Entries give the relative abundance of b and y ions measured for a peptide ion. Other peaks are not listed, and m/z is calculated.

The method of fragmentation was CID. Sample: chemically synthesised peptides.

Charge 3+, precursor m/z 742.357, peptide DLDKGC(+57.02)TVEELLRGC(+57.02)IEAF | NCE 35
237.12	40 (y2+)
366.17	50 (y3+)
479.25	30 (y4+)
574.25	20 (b10++)
630.79	30 (b11++)
639.28	20 (y5+)
668.83	20 (y11++)
687.33	480 (b12++)
689.29	30 (b6+)
696.30	90 (y6+)
765.39	400 (b13++)
793.90	70 (b14++)
852.40	40 (y7+)
873.91	240 (b15++)
889.41	10 (b8+)
930.45	400 (b16++)
965.49	20 (y8+)
994.97	979 (b17++)
998.98	20 (y17++)
1030.49	999 (b18++)

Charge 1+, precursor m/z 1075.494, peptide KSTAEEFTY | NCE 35
317.18	10 (b3+)
388.22	50 (b4+)
430.20	10 (y3+)
517.26	180 (b5+)
559.24	10 (y4+)
646.30	360 (b6+)
688.28	20 (y5+)
759.32	20 (y6+)
793.37	819 (b7+)
860.37	20 (y7+)
894.42	999 (b8+)
947.40	40 (y8+)

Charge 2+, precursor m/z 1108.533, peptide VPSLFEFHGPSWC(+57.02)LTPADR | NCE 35
458.24	220 (y4+)
544.31	10 (b5+)
556.28	30 (b10++)
559.28	50 (y5+)
672.37	20 (y6+)
673.36	50 (b6+)
698.82	40 (y12++)
772.85	30 (b13++)
820.42	60 (b7+)
832.40	110 (y7+)
836.88	30 (y14++)
879.92	70 (b15++)
910.41	70 (y15++)
957.48	390 (b8+)
966.96	70 (y16++)
1010.47	220 (y17++)
1014.50	310 (b9+)
1018.48	70 (y8+)
1059.00	150 (y18++)
1198.59	20 (b11+)
1202.56	400 (y10+)
1259.58	999 (y11+)
1384.67	60 (b12+)
1396.64	360 (y12+)
1543.71	250 (y13+)
1544.70	50 (b13+)
1657.78	70 (b14+)
1672.75	100 (y14+)
1758.83	140 (b15+)
1819.82	60 (y15+)
1926.92	10 (b17+)

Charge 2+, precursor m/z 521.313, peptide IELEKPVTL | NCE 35
233.15	80 (y2+)
243.13	539 (b2+)
356.22	90 (b3+)
400.25	70 (y7++)
429.27	70 (y4+)
455.77	110 (b8++)
464.77	30 (y8++)
485.26	130 (b4+)
557.37	120 (y5+)
613.36	40 (b5+)
686.41	210 (y6+)
799.49	999 (y7+)
809.48	160 (b7+)
910.52	120 (b8+)
928.53	50 (y8+)

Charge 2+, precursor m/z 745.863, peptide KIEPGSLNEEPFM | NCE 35
242.19	20 (b2+)
297.13	70 (y2+)
371.23	400 (b3+)
394.18	490 (y3+)
523.22	60 (y4+)
525.30	10 (b5+)
597.80	40 (b11++)
612.34	60 (b6+)
652.26	20 (y5+)
671.34	330 (b12++)
725.42	180 (b7+)
766.31	90 (y6+)
839.46	50 (b8+)
879.39	50 (y7+)
966.42	10 (y8+)
968.50	150 (b9+)
1097.55	989 (b10+)
1120.50	999 (y10+)
1194.60	10 (b11+)
1249.54	90 (y11+)
1341.67	30 (b12+)

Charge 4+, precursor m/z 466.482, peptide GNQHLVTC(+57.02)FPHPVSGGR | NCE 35
172.07	30 (b2+)
275.64	10 (b5++)
286.66	120 (y6++)
318.50	20 (y9+++)
325.17	120 (b6++)
355.19	90 (y7++)
371.85	60 (y10+++)
376.19	130 (y4+)
403.72	200 (y8++)
405.53	300 (y11+++)
431.20	10 (b11+++)
437.19	30 (b4+)
438.55	50 (y12+++)
455.71	60 (b8++)
475.26	30 (y5+)
476.25	10 (y13+++)
477.25	110 (y9++)
521.93	70 (y14+++)
529.25	30 (b9++)
550.27	50 (b5+)
557.27	470 (y10++)
564.62	370 (y15+++)
572.32	70 (y6+)
577.77	10 (b10++)
602.63	10 (y16+++)
607.79	999 (y11++)
646.30	40 (b11++)
649.34	80 (b6+)
657.32	50 (y12++)
713.87	20 (y13++)
806.43	20 (y8+)

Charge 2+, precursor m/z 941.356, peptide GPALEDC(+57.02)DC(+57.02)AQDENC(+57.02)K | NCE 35
307.14	120 (y2+)
339.20	60 (b4+)
421.19	240 (y3+)
468.25	130 (b5+)
550.23	350 (y4+)
583.27	210 (b6+)
650.22	30 (y10++)
665.26	839 (y5+)
707.74	30 (y11++)
743.30	130 (b7+)
772.26	30 (y12++)
793.31	410 (y6+)
828.80	519 (y13++)
858.33	450 (b8+)
864.35	589 (y7+)
912.85	100 (y15++)
1018.36	170 (b9+)
1024.38	719 (y8+)
1089.40	240 (b10+)
1139.41	480 (y9+)
1217.46	350 (b11+)
1299.44	779 (y10+)
1332.48	460 (b12+)
1414.47	999 (y11+)
1461.53	220 (b13+)
1543.51	669 (y12+)
1575.57	90 (b14+)
1656.59	90 (y13+)
1727.63	60 (y14+)
1735.60	60 (b15+)

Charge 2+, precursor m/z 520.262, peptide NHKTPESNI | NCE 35
246.14	79 (y2+)
252.11	552 (b2+)
333.18	105 (y3+)
380.20	184 (b3+)
397.69	131 (b7++)
454.71	579 (b8++)
462.22	53 (y4+)
463.24	999 (y8++)
481.25	473 (b4+)
559.27	394 (y5+)
660.32	342 (y6+)
707.35	184 (b6+)
788.41	920 (y7+)
794.38	79 (b7+)

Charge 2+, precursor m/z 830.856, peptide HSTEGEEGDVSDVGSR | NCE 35
319.17	128 (y3+)
418.24	897 (y4+)
455.19	128 (b4+)
512.21	51 (b5+)
533.27	102 (y5+)
603.77	26 (y12++)
620.30	384 (y6+)
641.25	205 (b6+)
700.28	77 (b14++)
719.37	999 (y7+)
762.33	102 (y15++)
770.30	359 (b7+)
891.42	666 (y9+)
942.34	563 (b9+)
1020.46	538 (y10+)
1041.41	256 (b10+)
1128.44	77 (b11+)
1149.50	128 (y11+)
1206.52	717 (y12+)
1243.47	768 (b12+)
1335.57	307 (y13+)
1342.54	179 (b13+)
1436.61	897 (y14+)
1486.59	26 (b15+)
1523.65	333 (y15+)

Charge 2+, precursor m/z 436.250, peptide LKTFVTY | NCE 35
182.08	619 (y1+)
242.19	400 (b2+)
283.13	779 (y2+)
343.23	60 (b3+)
345.71	60 (b6++)
382.20	170 (y3+)
490.30	170 (b4+)
529.27	50 (y4+)
589.37	649 (b5+)
630.31	539 (y5+)
690.42	999 (b6+)
758.41	100 (y6+)

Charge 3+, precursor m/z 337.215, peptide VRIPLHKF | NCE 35
166.09	20 (y1+)
185.13	30 (b3++)
216.12	100 (y3++)
233.66	190 (b4++)
256.18	80 (b2+)
290.20	20 (b5++)
294.18	70 (y2+)
321.19	90 (y5++)
358.73	40 (b6++)
369.26	539 (b3+)
377.73	20 (y6++)
422.78	270 (b7++)
431.24	999 (y3+)
455.78	50 (y7++)
466.31	30 (b4+)
544.32	50 (y4+)
579.40	80 (b5+)
641.38	20 (y5+)
716.46	20 (b6+)

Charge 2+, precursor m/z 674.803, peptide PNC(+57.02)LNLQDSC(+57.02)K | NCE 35
212.10	130 (b2+)
307.14	90 (y2+)
372.13	320 (b3+)
375.68	30 (y6++)
394.18	569 (y3+)
432.70	20 (y7++)
485.22	190 (b4+)
489.24	30 (y8++)
509.20	500 (y4+)
569.26	100 (y9++)
599.26	190 (b5+)
626.28	140 (y10++)
637.26	549 (y5+)
712.34	170 (b6+)
750.35	509 (y6+)
840.40	120 (b7+)
864.39	999 (y7+)
955.43	549 (b8+)
977.47	579 (y8+)
1042.46	30 (b9+)
1137.50	729 (y9+)
1202.49	60 (b10+)
1251.55	180 (y10+)